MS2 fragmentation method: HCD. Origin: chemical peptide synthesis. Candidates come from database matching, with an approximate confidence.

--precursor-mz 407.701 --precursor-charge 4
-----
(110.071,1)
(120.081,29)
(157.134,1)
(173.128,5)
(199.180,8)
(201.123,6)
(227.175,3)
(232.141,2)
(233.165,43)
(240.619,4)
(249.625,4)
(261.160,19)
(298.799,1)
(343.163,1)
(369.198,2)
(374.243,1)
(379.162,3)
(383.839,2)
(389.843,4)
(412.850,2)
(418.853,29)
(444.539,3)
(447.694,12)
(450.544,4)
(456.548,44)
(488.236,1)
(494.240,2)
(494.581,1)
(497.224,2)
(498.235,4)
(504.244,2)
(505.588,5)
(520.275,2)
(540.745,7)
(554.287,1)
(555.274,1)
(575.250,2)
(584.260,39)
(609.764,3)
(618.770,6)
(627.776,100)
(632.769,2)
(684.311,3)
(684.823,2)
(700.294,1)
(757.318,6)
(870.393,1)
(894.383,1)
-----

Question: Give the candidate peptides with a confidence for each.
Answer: FLISSSVHGSDEHGR (99%)

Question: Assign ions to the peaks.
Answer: y12^2 = 627.776; y13^3 = 456.548; a2 = 233.165; y11^2 = 584.260; y12^3 = 418.853; immonium F = 120.081; b2 = 261.160; y8^2 = 447.694; internal-LI-CO = 199.180; y10^2 = 540.745; y7 = 757.318; internal-IS = 201.123; y12-H2O^2 = 618.770; internal-IS-CO = 173.128; y11^3 = 389.843; y4^2 = 249.625; y4-H2O^2 = 240.619; y4 = 498.235; internal-LI = 227.175; y13^2 = 684.311; y7^2 = 379.162; y9^2 = 497.224; y14^3 = 494.240; y11-H2O^2 = 575.250; y3 = 369.198; y2 = 232.141; y8^3 = 298.799; y8 = 894.383; immonium H = 110.071; y6 = 700.294; b3 = 374.243

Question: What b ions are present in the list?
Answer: b2 and b3.

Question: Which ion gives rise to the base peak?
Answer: m/z 627.776 is y12^2: the last 12 residues (SSSVHGSDEHGR), charge 2+.

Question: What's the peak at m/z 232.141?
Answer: Peak m/z 232.141 -> y2: the last 2 residues (GR), charge 1+.

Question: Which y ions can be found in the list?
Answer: y2, y3, y4, y6, y7, y8, y9, y10, y11, y12, y13 and y14.